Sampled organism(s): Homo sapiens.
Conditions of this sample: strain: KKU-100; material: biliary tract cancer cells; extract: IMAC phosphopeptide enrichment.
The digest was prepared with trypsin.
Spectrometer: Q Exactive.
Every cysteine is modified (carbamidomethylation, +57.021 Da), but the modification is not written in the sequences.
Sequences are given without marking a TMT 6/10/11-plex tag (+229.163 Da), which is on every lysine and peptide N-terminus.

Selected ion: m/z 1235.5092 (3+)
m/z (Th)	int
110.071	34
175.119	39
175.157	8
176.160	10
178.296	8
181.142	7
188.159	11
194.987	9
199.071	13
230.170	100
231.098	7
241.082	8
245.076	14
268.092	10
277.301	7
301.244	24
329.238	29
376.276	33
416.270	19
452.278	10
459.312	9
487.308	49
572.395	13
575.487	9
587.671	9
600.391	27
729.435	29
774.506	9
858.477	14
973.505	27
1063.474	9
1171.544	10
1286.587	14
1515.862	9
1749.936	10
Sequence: VSALEEDM(+15.99)DDVES(+79.97)S(+79.97)EEEEEEDEKLER
Confidence: 90%
Not ruled out: none found
Formula: C138[13C]8H234N32[15N]2O71P2S | Theoretical neutral mass: 3703.5150 Da | Share of listed intensity explained: 66% | Cleavages seen: 10 of 25 | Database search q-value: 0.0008 | Species: Homo sapiens | Residues the ladder does not order: M8-D21, K23-E25
Peaks accounted for:
175.12	y1
230.17	intact tag
245.08	ED internal
301.24	a1
329.24	b1
416.27	b2
452.28	y5++
459.31	a3
487.31	b3
572.40	a4
600.39	b4
729.44	b5
774.51	y4
858.48	b6
973.51	b7
1286.59	b10-CH4SO